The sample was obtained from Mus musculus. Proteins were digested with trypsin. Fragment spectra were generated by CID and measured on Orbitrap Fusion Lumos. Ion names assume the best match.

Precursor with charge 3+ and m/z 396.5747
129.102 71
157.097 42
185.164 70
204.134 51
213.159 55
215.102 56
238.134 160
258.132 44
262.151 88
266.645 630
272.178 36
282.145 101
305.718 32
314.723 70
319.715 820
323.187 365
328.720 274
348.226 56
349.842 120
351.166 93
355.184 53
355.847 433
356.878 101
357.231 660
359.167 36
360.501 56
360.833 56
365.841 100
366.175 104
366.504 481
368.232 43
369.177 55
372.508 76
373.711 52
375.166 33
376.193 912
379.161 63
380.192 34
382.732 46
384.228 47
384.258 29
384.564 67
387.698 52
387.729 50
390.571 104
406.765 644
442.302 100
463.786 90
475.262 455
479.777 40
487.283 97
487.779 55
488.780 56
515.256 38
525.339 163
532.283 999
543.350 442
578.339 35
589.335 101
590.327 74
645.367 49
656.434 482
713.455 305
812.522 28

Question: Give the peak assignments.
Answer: 262.151 is y2 +SR, 376.193 is y3 +N, 475.262 is y4 +V, 238.134 is y4(2+), 532.283 is y5 +G, 266.645 is y5(2+), 645.367 is y6 +L, 323.187 is y6(2+), 373.711 is y7(2+) +T, 442.302 is b4, 543.350 is b5 +T, 272.178 is b5(2+), 656.434 is b6 +L, 328.720 is b6(2+), 713.455 is b7 +G, 357.231 is b7(2+), 812.522 is b8 +V, 406.765 is b8(2+), 463.786 is b9(2+) +N, 359.167 is y3-NH3, 515.256 is y5-NH3, 258.132 is y5-NH3(2+), 525.339 is b5-H2O, 319.715 is b6-H2O(2+), 348.226 is b7-H2O(2+), 390.571 is precursor-H2O(3+), 129.102 is int(GV-CO), 157.097 is int(GV)

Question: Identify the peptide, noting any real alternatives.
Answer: KITVTLGVNSR
Confidence: 0.99

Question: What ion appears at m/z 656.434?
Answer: That's b6 at m/z 656.434, in other words the first 6 residues (KITVTL), charge 1+.

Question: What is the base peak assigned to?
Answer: m/z 532.283 is assigned as y5, that is, the last 5 residues (GVNSR), charge 1+.

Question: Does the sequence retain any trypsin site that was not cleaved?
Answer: The number of missed sites is 1: after K1.

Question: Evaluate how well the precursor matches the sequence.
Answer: Calculation gives m/z 396.5751, hence an error of -0.9 ppm.